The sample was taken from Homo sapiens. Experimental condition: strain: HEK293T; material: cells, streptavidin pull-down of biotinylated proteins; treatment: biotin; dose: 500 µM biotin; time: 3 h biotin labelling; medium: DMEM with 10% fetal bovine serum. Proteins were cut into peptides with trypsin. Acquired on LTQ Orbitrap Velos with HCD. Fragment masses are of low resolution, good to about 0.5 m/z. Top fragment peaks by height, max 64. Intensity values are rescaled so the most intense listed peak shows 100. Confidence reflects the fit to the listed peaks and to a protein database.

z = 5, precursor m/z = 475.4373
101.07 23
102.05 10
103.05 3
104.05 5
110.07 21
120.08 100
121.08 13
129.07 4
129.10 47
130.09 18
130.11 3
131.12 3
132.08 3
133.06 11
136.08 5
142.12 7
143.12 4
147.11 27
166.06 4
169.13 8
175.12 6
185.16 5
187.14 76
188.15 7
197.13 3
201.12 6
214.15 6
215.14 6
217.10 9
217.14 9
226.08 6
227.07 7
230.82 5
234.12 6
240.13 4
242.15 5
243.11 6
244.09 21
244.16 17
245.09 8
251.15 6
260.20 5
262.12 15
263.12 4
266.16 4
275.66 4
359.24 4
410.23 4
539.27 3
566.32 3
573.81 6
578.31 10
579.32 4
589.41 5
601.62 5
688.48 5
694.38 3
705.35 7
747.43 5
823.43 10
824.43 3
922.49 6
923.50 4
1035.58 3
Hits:
* EGATGADPLPLETSAESLALSESK [highly likely]
Share of listed intensity explained: 31% | Backbone bonds with an ion: 6 of 23 | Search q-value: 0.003 | From protein: Ankyrin-2 (ANK2, Q01484) | Location: 3149-3172 | Measured neutral mass: 2372.150 Da | Order taken from the database: E1-G2, A3-T4, G5-A6, D7-S17, L18-E22
Annotated peaks:
101.07 23 ?
102.05 10 ?
103.05 3 ?
104.05 5 ?
110.07 21 ?
120.08 100 ?
121.08 13 ?
129.07 4 ?
129.10 47 y1-H2O
130.09 18 ?
130.11 3 ?
131.12 3 ?
132.08 3 ?
133.06 11 ?
136.08 5 ?
142.12 7 ?
143.12 4 ?
147.11 27 y1
166.06 4 ?
169.13 8 b2-H2O
175.12 6 ?
185.16 5 ?
187.14 76 b2
188.15 7 ?
197.13 3 ?
201.12 6 ?
214.15 6 ?
215.14 6 ?
217.10 9 y2-NH3
217.14 9 ?
226.08 6 ?
227.07 7 ?
230.82 5 ?
234.12 6 y2
240.13 4 b3-H2O
242.15 5 ?
243.11 6 ?
244.09 21 ?
244.16 17 b6++
245.09 8 ?
251.15 6 ?
260.20 5 ?
262.12 15 ?
263.12 4 ?
266.16 4 ?
275.66 4 ?
359.24 4 b4
410.23 4 ?
539.27 3 ?
566.32 3 ?
573.81 6 ?
578.31 10 ?
579.32 4 ?
589.41 5 ?
601.62 5 ?
688.48 5 ?
694.38 3 ?
705.35 7 ?
747.43 5 y7
823.43 10 ?
824.43 3 ?
922.49 6 ?
923.50 4 ?
1035.58 3 ?